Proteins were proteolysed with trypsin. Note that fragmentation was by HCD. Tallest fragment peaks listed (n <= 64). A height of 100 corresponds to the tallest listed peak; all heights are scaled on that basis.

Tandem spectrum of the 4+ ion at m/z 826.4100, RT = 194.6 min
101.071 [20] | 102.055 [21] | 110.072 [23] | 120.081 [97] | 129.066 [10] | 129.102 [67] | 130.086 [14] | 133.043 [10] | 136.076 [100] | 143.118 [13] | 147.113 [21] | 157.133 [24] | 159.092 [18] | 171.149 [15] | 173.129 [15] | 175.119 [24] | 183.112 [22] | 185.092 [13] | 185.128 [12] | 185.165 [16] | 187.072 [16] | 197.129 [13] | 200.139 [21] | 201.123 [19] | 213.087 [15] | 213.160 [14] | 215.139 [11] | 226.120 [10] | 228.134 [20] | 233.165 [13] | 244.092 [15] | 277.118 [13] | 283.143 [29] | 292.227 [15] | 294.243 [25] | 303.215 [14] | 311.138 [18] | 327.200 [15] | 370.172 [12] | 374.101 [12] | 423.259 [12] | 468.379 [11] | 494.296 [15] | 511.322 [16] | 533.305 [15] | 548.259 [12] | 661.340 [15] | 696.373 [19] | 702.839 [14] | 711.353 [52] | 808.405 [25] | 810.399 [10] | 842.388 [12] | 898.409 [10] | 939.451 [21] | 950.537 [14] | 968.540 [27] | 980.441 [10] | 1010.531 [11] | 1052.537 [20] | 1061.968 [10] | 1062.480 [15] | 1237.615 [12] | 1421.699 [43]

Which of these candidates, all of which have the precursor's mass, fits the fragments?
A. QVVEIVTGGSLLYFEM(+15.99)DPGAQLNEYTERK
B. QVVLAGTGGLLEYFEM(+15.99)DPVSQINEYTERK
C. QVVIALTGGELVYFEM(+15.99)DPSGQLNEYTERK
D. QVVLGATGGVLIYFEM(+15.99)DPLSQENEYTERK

(C)

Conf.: confident
Peak assignments: {"y1": 147.113, "y2": 303.215, "y4": 533.305, "y5": 696.373, "y7": 939.451, "y8": 1052.537, "y10": 1237.615, "y12": 1421.699, "y12^2+": 711.353, "y14^2+": 842.388, "y16^2+": 980.441, "y17^2+": 1061.968, "b2": 228.134, "b3": 327.200, "b5": 511.322, "b10": 968.540, "y1-H2O": 129.102, "y1-NH3": 130.086, "y12-NH3^2+": 702.839, "b4-NH3": 423.259, "b5-NH3": 494.296, "b10-H2O": 950.537, "a1": 101.071, "a2": 200.139, "int IA-CO": 157.133, "int PS": 185.092, "int IA": 185.128, "int VI-CO": 185.165, "int GE": 187.072, "int LT-H2O": 197.129, "int DP": 213.087, "int VI": 213.160, "int LT": 215.139, "int NE": 244.092, "int FE": 277.118, "int YF-CO": 283.143, "int YF": 311.138, "int PSGQ": 370.172, "E immonium": 102.055, "F immonium": 120.081, "Y immonium": 136.076}